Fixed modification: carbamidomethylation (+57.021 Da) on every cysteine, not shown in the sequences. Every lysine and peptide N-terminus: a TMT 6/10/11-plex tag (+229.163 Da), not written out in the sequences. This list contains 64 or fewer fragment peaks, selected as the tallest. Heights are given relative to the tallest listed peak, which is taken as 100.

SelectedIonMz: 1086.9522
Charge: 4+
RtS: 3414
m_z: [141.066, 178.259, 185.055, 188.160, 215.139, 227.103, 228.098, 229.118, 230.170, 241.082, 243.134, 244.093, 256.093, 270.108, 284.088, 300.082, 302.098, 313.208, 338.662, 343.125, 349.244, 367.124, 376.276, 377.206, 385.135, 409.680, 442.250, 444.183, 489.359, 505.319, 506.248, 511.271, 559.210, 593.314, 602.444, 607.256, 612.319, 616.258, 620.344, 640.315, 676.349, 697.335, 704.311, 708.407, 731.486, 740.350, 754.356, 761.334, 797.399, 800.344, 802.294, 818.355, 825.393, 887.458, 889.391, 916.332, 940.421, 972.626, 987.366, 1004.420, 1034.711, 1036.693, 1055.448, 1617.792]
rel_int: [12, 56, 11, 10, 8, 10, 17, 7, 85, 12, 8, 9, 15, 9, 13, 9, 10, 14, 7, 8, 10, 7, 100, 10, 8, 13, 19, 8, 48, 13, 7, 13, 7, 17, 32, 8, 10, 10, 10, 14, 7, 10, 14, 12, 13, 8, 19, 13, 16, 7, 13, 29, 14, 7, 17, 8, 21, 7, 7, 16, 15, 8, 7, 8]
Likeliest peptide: M[Oxidation]ES[Phospho]EGGADDS[Phospho]AEEGDLLDDDDNEDRGDDQLELIK (fairly high)
Modifications: oxidation on M1, phosphorylation on S3 and phosphorylation on S10; Chemical formula: C162[13C]8H270N42[15N]2O82P2S; Monoisotopic mass: 4343.7715 Da; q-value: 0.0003; Source protein: Heterogeneous nuclear ribonucleoproteins C1/C2 (HNRNPC, P07910); Residues: 251-284; Species: Homo sapiens; Neutral mass: 4343.780 Da
Interpreted peaks: 376.28 is y1, 230.17 is tag ion, 489.36 is y2, 602.44 is y3, 818.36 is b6-H3PO4, 442.25 is b2-CH4SO, 889.39 is b7-H3PO4, 1004.42 is b8-H3PO4, 704.31 is b4-H3PO4, 731.49 is y4, 802.29 is b4, 761.33 is b5-H3PO4, 708.41 is y10^2, 377.21 is b1, 302.10 is int ADD, 244.09 is int EGG, 444.18 is int DRGD, 916.33 is b6, 506.25 is b2, 972.63 is y6, 887.46 is y13^2, 987.37 is b7

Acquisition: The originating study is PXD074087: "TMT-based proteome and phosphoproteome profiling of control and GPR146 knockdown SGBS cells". Taxonomy: Homo sapiens. The protease here was trypsin. Fragment spectra were generated by HCD and measured on Orbitrap Fusion Lumos.